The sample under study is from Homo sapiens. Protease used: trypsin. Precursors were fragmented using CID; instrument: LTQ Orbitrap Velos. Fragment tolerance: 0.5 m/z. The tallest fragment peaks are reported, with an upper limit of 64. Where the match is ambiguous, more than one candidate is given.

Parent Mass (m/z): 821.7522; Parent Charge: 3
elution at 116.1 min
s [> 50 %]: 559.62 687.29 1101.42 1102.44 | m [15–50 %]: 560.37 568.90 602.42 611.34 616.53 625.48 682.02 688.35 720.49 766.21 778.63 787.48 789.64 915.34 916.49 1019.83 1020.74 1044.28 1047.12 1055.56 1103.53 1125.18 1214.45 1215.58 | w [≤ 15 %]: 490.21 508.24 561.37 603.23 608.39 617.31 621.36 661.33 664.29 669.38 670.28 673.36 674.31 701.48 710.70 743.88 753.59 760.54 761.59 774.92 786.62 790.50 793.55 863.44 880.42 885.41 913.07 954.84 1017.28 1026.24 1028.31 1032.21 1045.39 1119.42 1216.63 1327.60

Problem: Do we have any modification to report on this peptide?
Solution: Yes. Mods: a heavy SILAC label on R21.

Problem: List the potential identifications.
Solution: ESHATLVFHNLLGEIDQQYSR(+6)
Estimated confidence: very strong
Other candidates: none

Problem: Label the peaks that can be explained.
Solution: 1101.42 is y9; 1102.44 is y9 iso1; 687.29 is y5; 915.34 is y7; 625.48 is b11^2+; 789.64 is y13^2+; 1055.56 is y18^2+; 568.90 is b10^2+; 1214.45 is y10; 1019.83 is y17^2+; 682.02 is b12^2+; 1044.28 is y8; 688.35 is y5 iso1; 916.49 is y7 iso1; 1215.58 is y10 iso1; 863.44 is y14^2+; 774.92 is b14^2+; 885.41 is b8; 1327.60 is y11; 913.07 is y15^2+; 1045.39 is y8 iso1; 664.29 is y11^2+; 1017.28 is b18^2+

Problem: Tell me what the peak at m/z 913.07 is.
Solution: Ion y15^2+ is the peak at m/z 913.07: the last 15 residues (VFHNLLGEIDQQYSR), charge 2+.

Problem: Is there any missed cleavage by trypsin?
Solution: None present.

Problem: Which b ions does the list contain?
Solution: b8, b10, b11, b12, b14 and b18.

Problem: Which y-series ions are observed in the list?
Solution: y5, y7, y8, y9, y10, y11, y13, y14, y15, y17 and y18.